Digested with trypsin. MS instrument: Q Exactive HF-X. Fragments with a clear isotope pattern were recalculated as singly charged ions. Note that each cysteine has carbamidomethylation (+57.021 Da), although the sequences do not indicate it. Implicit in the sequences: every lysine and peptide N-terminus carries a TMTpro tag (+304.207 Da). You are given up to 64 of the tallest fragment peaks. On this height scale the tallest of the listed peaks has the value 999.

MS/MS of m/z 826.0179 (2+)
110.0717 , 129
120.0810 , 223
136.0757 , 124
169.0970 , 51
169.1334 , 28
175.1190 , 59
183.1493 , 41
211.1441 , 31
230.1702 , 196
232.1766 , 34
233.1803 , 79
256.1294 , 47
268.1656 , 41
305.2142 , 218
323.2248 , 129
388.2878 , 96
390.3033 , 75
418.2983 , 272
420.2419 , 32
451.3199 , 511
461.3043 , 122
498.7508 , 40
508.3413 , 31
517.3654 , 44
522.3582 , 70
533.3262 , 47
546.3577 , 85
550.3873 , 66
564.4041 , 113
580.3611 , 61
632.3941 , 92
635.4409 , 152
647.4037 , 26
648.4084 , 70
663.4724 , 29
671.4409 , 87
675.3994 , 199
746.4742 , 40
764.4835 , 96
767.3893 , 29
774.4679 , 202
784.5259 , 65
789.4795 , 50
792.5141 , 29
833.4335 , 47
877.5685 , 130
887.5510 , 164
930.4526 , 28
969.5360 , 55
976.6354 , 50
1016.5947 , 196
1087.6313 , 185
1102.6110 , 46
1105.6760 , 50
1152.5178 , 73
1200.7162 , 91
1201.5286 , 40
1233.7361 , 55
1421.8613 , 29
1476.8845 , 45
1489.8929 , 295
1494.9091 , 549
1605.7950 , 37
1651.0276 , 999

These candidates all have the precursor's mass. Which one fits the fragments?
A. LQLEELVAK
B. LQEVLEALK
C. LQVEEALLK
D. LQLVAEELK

Pick B, LQEVLEALK.

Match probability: 0.99
Peaks accounted for: y1 at 451.3199, y2 at 564.4041, y3 at 635.4409, y4 at 764.4835, y5 at 877.5685, y6 at 976.6354, y7 at 1105.6760, y8 at 1233.7361, b1 at 418.2983, b2 at 546.3577, b3 at 675.3994, b4 at 774.4679, b5 at 887.5510, b6 at 1016.5947, b7 at 1087.6313, b8 at 1200.7162, y4-18 at 746.4742, a1 at 390.3033, a3 at 647.4037, precursor at 1651.0276, intact tag at 305.2142